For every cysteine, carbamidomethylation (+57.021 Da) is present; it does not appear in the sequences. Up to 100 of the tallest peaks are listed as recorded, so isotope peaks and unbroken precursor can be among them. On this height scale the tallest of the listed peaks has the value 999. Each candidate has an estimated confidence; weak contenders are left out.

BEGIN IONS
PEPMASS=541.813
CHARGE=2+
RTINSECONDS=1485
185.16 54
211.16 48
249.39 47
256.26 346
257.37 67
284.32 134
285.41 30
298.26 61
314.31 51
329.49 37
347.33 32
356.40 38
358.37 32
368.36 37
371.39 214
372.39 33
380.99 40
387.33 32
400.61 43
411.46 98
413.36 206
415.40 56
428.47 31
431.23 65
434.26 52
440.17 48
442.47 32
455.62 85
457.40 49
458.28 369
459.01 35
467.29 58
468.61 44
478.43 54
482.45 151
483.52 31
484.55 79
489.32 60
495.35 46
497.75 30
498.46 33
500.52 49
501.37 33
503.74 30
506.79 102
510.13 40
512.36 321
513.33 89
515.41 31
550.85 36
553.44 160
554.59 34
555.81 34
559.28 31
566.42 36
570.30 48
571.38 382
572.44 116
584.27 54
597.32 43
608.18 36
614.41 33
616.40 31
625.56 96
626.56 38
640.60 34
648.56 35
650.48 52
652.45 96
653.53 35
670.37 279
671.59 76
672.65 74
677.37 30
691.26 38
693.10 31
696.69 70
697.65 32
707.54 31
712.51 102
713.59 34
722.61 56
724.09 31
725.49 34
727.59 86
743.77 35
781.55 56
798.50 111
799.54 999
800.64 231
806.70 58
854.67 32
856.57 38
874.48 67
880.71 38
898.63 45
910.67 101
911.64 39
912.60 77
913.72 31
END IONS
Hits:
* K(+8.01)FSDILSEK(+8.01) (prob. 0.45)
Marked peaks:
799.54  y7
256.26  a2
800.64  y7 iso1
371.39  b3 or y3
284.32  y2 or b2
712.51  y6 or b6
910.67  b8-18

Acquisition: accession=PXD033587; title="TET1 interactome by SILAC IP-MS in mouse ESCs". Source organism: Mus musculus. Conditions of this sample: material: embryonic stem cells; silac mix: empty vector IP (light) vs Tet1 FLAG IP (heavy). The digestion used trypsin. Measured on LTQ Orbitrap Velos (CID). Fragment m/z values are accurate only to about 0.5.